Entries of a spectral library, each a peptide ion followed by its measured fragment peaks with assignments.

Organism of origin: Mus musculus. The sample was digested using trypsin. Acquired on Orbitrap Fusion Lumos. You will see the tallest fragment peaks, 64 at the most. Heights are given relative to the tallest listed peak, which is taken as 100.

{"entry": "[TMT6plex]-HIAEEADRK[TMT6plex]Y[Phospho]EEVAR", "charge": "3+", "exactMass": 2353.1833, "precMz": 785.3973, "m_z": [110.071, 159.133, 173.149, 175.119, 176.159, 188.159, 230.170, 339.234, 345.224, 367.229, 376.275, 474.267, 480.313, 551.350, 656.659, 656.994, 665.992, 666.325, 680.353, 680.394, 690.018, 699.016, 699.349, 722.693, 723.027, 730.054, 733.383, 736.444, 736.946, 738.733, 739.061, 747.071, 750.850, 752.743, 753.076, 753.115, 756.375, 756.710, 758.746, 759.081, 760.041, 763.446, 765.388, 765.712, 766.042, 774.053, 774.385, 779.729, 795.420, 802.487, 809.435, 981.482, 994.989, 995.499, 1005.991, 1041.534, 1049.548, 1050.048, 1059.057, 1064.042, 1064.546, 1069.494, 1090.529, 1099.038], "int": [5, 7, 7, 18, 9, 6, 53, 9, 6, 29, 7, 6, 14, 9, 5, 8, 5, 13, 9, 8, 10, 5, 12, 9, 26, 5, 12, 7, 14, 7, 27, 10, 6, 21, 71, 21, 11, 20, 13, 36, 7, 8, 5, 24, 100, 5, 10, 23, 13, 7, 6, 7, 5, 11, 5, 6, 5, 18, 8, 6, 13, 5, 7, 27], "label": ["imm H", "", "", "y1", "", "", "intact tag", "a1", "y3", "b1", "", "y4", "b2", "b3", "", "", "", "", "y8++", "b4", "", "", "", "", "", "", "", "", "", "", "", "", "", "prec-H3PO4+++", "", "", "", "", "", "", "", "", "", "", "", "", "", "prec-NH3+++", "", "", "b5", "", "", "b7", "", "", "", "", "", "", "", "", "", ""]}
Probability correct: 0.99

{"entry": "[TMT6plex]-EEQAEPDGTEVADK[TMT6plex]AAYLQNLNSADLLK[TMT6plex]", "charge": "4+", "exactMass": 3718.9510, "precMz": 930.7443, "m_z": [136.075, 178.322, 200.139, 202.082, 213.086, 226.082, 228.134, 230.170, 242.149, 243.108, 249.159, 270.108, 353.145, 356.192, 359.212, 371.156, 376.275, 388.146, 482.187, 488.255, 489.359, 500.198, 500.339, 544.328, 602.443, 615.366, 616.313, 649.290, 659.355, 686.402, 687.350, 717.470, 785.471, 788.398, 788.507, 815.390, 816.392, 849.465, 875.539, 911.131, 971.569, 972.557, 979.489, 989.581, 1001.010, 1015.008, 1028.471, 1036.529, 1041.520, 1050.526, 1085.492, 1102.666, 1118.060, 1132.058, 1174.601, 1186.540, 1188.600, 1216.706, 1252.629, 1284.659, 1309.649, 1315.582, 1447.725, 1600.714], "int": [7, 12, 4, 3, 5, 3, 5, 26, 5, 4, 4, 6, 10, 6, 6, 4, 59, 4, 6, 9, 51, 6, 4, 10, 33, 9, 18, 6, 4, 7, 23, 36, 4, 10, 22, 4, 100, 5, 23, 4, 4, 8, 18, 27, 5, 26, 22, 7, 3, 42, 6, 5, 12, 36, 3, 4, 19, 5, 11, 4, 10, 10, 3, 7], "label": ["imm Y", "", "internal NL-CO", "internal NS", "internal PD", "", "internal NL", "intact tag", "internal LQ", "internal QN", "", "internal PDG", "", "internal LQN", "b1", "internal PDGT", "y1", "internal NSAD", "", "b2", "y2", "internal PDGTE", "internal K[TMT6plex]AA", "internal ADK[TMT6plex]", "y3", "internal ADK[TMT6plex]A", "b3", "", "a4", "", "b4", "y4", "", "a5", "y5", "", "b5", "", "y6", "", "y7-H2O", "y7-NH3", "b14++", "y7", "", "b15++", "b7", "", "b16-H2O++", "b16++", "b8", "y8", "", "b17++", "", "b9", "b18++", "y9", "b19++", "", "b20++", "b10", "", "b13"]}
Probability correct: 0.99